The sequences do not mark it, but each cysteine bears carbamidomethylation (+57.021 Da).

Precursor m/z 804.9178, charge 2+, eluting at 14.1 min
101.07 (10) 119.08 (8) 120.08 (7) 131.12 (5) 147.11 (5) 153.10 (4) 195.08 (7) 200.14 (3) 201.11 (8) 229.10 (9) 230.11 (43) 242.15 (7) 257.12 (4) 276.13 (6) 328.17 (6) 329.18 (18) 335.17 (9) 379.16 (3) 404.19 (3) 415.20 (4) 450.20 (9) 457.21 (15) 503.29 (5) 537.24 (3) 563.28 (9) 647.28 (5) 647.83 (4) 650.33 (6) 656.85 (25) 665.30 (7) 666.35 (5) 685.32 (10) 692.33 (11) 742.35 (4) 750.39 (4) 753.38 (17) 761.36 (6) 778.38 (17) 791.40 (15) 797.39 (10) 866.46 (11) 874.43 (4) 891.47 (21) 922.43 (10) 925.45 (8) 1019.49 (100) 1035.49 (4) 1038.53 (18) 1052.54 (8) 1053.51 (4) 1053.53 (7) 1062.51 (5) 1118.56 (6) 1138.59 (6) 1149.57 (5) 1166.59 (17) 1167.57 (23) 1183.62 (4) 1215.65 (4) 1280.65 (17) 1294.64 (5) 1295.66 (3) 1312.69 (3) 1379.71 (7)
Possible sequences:
1. TQVLDWISYQVEK | very strong
Molecular formula: C74H113N17O23
Precursor error: +0.9 ppm
Intensity explained: 28%
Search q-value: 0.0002
Precursor neutral mass: 1607.821 Da
Explained peaks: 101.07 = imm. Q | 147.11 = y1 | 230.11 = b2 | 329.18 = b3 | 379.16 = SYQ internal | 415.20 = LDW internal | 503.29 = y4 | 666.35 = y5 | 753.38 = y6 | 866.46 = y7 | 1052.54 = y8 | 1149.57 = y9-H2O | 1167.57 = y9 | 1280.65 = y10 | 1379.71 = y11

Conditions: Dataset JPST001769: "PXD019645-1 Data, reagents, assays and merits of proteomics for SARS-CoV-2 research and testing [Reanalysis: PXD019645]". Protease for the digest: trypsin. Mass spectrometer: Orbitrap Fusion Lumos.